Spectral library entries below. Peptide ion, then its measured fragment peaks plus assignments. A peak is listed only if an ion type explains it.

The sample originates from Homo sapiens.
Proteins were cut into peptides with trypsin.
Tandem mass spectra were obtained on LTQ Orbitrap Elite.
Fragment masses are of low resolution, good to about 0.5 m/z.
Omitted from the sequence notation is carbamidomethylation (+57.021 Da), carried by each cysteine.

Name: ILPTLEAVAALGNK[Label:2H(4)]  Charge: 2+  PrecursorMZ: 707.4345
pico 306.21 intens. 1 b3-H2O
pico 322.30 intens. 2 y3
pico 435.34 intens. 3 y4
pico 506.28 intens. 5 y5
pico 520.27 intens. 1 b5-H2O
pico 538.22 intens. 2 b5
pico 560.27 intens. 2 y6-NH3
pico 577.35 intens. 5 y6
pico 594.29 intens. 100 y12²⁺
pico 650.86 intens. 3 y13²⁺
pico 667.41 intens. 3 b6
pico 676.35 intens. 4 y7
pico 747.40 intens. 3 y8
pico 837.50 intens. 8 b8
pico 838.69 intens. 2 b8+i
pico 876.47 intens. 6 y9
pico 908.44 intens. 5 b9
pico 909.40 intens. 2 b9+i
pico 979.50 intens. 4 b10
pico 980.52 intens. 2 b10+i
pico 989.65 intens. 2 y10
pico 1092.53 intens. 4 b11
pico 1093.58 intens. 1 b11+i
pico 1187.63 intens. 15 y12
pico 1188.61 intens. 3 y12+i
Confidence: secure, 99%

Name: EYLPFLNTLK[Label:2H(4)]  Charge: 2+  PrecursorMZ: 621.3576
pico 247.07 intens. 3 y2-NH3
pico 265.04 intens. 7 a2
pico 274.99 intens. 3 b2-H2O
pico 293.00 intens. 15 b2
pico 365.30 intens. 3 y3
pico 388.14 intens. 15 b3-H2O
pico 389.30 intens. 3 b3-H2O+i
pico 406.10 intens. 11 b3
pico 407.16 intens. 3 b3+i
pico 418.82 intens. 87 y7²⁺
pico 475.29 intens. 17 a4 or y8²⁺
pico 479.30 intens. 14 y4
pico 480.35 intens. 3 y4+i
pico 592.32 intens. 11 y5
pico 612.61 intens. 26 parent-H2O²⁺
pico 739.54 intens. 12 y6
pico 745.34 intens. 7 b6-H2O
pico 746.47 intens. 4 b6-H2O+i
pico 836.54 intens. 100 y7
pico 837.51 intens. 37 y7+i
pico 949.53 intens. 10 y8
pico 950.65 intens. 4 y8+i
pico 960.51 intens. 1 b8-H2O
pico 1073.53 intens. 2 b9-H2O
Confidence: secure, 99%

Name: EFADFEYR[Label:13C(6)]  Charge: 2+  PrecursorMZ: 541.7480
pico 181.06 intens. 10 y1
pico 249.10 intens. 8 a2
pico 259.09 intens. 7 b2-H2O
pico 277.15 intens. 15 b2
pico 330.20 intens. 14 b3-H2O
pico 344.21 intens. 49 y2
pico 403.71 intens. 18 y6²⁺
pico 445.20 intens. 66 b4-H2O
pico 473.33 intens. 77 y3
pico 532.65 intens. 100 parent-H2O²⁺
pico 592.26 intens. 46 b5-H2O
pico 620.37 intens. 89 y4
pico 721.25 intens. 26 b6-H2O
pico 735.40 intens. 41 y5
pico 788.52 intens. 7 y6-H2O
pico 806.46 intens. 36 y6
pico 884.37 intens. 7 b7-H2O
Confidence: secure, 99%